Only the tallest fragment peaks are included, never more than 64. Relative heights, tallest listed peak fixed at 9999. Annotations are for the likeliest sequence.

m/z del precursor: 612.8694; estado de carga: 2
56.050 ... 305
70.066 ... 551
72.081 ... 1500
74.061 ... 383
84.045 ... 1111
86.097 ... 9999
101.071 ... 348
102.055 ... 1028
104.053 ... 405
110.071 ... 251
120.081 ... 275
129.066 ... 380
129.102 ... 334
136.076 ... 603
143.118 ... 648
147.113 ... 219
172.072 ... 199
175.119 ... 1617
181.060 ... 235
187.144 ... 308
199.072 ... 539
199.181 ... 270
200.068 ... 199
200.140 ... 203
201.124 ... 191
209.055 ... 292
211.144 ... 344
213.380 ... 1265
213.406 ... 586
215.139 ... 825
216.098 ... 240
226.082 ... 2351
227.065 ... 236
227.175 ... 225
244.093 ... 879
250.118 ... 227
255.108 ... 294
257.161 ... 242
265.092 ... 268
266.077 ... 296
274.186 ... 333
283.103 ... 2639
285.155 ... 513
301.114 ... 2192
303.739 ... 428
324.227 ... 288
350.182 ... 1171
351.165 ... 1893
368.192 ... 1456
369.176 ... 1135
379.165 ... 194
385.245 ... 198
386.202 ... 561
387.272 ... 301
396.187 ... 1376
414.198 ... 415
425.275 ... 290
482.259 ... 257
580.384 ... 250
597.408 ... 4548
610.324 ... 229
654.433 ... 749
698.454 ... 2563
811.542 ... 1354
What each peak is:
- y_1, 175.12
- y_2, 274.19
- y_3, 387.27
- y_5, 597.41
- y_6, 698.45
- y_7, 811.54
- b_2, 244.09
- b_3, 301.11
- b_4, 414.20
- y_2-NH3, 257.16
- y_5-NH3, 580.38
- b_2-H2O, 226.08
- b_2-NH3, 227.07
- b_3-H2O, 283.10
- b_4-H2O, 396.19
- b_6-H2O, 610.32
- a_1, 102.06
- a_2, 216.10
- a_4, 386.20
- internal NG, 172.07
- internal LT-CO, 187.14
- internal LL-CO, 199.18
- internal PI, 211.14
- internal LT, 215.14
- internal LL, 227.18
- internal NGL, 285.16
- internal PII, 324.23
- internal GLLT, 385.25
- internal LLTP, 425.28
- imm(P), 70.07
- imm(V), 72.08
- imm(T), 74.06
- imm(E-H2O), 84.05
- imm(L/I), 86.10
First choice: ENGLLTPIIVR, probability 0.99
Precursor mass error: +0.4 ppm
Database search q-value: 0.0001
Protein match: Chromosome segregation DNA-binding protein (FTRO_0120090, A0A3F3HI76)
Organism: Fructobacillus tropaeoli
Observed mass: 1223.724 Da
Stretches of unproven order: E1-N2, P7-I8

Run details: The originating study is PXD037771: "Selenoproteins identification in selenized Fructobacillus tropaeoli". Material from Fructobacillus tropaeoli was analysed. Sample details: strain: CRL 2034; material: cell-free extract; medium: MRSf; time: 24 h growth; extract: size-exclusion chromatography selenium peak fraction, trypsin digest. Peptides were produced with trypsin as the protease. Which instrument and fragmentation? Q Exactive HF and HCD.